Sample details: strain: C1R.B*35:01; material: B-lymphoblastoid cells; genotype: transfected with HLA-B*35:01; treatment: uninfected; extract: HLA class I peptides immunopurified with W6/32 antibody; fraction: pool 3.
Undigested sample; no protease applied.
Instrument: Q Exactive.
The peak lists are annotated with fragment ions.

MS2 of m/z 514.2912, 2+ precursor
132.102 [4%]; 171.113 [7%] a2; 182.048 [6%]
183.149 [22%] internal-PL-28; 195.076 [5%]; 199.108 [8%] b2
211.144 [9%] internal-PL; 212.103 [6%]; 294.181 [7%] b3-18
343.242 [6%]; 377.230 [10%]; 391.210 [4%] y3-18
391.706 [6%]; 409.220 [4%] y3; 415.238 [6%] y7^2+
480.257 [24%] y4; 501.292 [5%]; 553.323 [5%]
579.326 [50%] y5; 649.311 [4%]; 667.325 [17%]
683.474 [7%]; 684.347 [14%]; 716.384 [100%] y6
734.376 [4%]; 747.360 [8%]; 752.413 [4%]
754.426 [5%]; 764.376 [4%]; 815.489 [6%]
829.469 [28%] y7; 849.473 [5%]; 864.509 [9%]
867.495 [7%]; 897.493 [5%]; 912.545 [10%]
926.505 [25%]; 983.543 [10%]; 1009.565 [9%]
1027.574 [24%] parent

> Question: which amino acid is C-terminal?
Residue: tyrosine (Y).

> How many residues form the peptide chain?
A total of 9 residues.

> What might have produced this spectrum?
{"TPLHVAARY": 0.99}

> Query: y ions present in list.
y3, y4, y5, y6 and y7.

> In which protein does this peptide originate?
Serine/threonine-protein phosphatase 6 regulatory ankyrin repeat subunit C (ANKRD52, Q8NB46), residues 341 to 349; it is shared, with other genes numbering 1.